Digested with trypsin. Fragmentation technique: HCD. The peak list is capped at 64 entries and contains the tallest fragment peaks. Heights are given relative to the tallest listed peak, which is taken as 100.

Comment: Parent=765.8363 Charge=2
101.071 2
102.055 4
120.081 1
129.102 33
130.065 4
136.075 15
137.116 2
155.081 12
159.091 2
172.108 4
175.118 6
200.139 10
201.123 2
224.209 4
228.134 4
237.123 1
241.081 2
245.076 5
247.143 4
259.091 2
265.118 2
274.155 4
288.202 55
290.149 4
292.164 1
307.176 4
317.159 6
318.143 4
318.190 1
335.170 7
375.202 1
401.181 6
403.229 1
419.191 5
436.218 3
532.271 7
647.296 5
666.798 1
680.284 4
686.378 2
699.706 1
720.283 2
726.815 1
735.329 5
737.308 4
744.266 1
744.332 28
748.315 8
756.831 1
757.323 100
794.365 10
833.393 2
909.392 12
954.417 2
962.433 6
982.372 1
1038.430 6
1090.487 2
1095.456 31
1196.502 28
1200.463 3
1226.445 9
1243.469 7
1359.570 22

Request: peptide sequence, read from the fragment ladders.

The precursor at m/z 765.8363 with charge 2+ has a neutral mass of 1529.658 Da.

Here is the y series, read from the C-terminus and starting from water plus a proton (19.018):
y1 175.118: +156.100 = R
y2 288.202: +113.084 = L/I
y3 403.229: +115.027 = D
y4 532.271: +129.042 = E
y5 647.296: +115.025 = D
y6 794.365: +147.069 = F
y7 909.392: +115.027 = D
y8 1038.430: +129.038 = E
y9 1095.456: +57.026 = G
y10 1196.502: +101.046 = T
y11 1359.570: +163.068 = Y
The last y ion falls 171.10 short of MH+, which corresponds to K with the terminal +43.01

b series read N-terminus first; origin at a proton (1.007):
b1 172.108: +171.101 = K with the terminal +43.01
b2 335.170: +163.062 = Y
b3 436.218: +101.048 = T
b? 737.308: +301.090 = possibly D + W (order not shown)
b? 1243.469: +506.161 = an open gap
The whole peptide (MH+ - H2O) lies 269.19 above the last b ion, matching possibly L/I + R (order not shown)

Peptide matched to the spectrum: [+43.0058]-KYTGEDFDEDLR, computed mass 1529.663 Da. The steps do not tell L from I, so the letters chosen there are not shown by the ladders.

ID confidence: high, 99%
Annotated peaks: 175.118 [y1 +R]; 288.202 [y2 +L]; 403.229 [y3 +D]; 532.271 [y4 +E]; 647.296 [y5 +D]; 794.365 [y6 +F]; 909.392 [y7 +D]; 1038.430 [y8 +E]; 1095.456 [y9 +G]; 1196.502 [y10 +T]; 1359.570 [y11 +Y]; 680.284 [y11 2+]; 172.108 [b1 +[+43.0058]-K]; 335.170 [b2 +Y]; 436.218 [b3 +T]; 737.308 [b6 +GED]; 1243.469 [b10]; 317.159 [b2-H2O]; 318.143 [b2-NH3]; 419.191 [b3-NH3]; 720.283 [b6-NH3]; 982.372 [b8-NH3]; 1226.445 [b10-NH3]; 307.176 [a2]; 756.831 [parent-H2O 2+]; 757.323 [parent-NH3 2+]; 237.123 [int YT-CO]; 245.076 [int ED]; 265.118 [int YT]; 102.055 [E immonium]; 120.081 [F immonium]; 136.075 [Y immonium]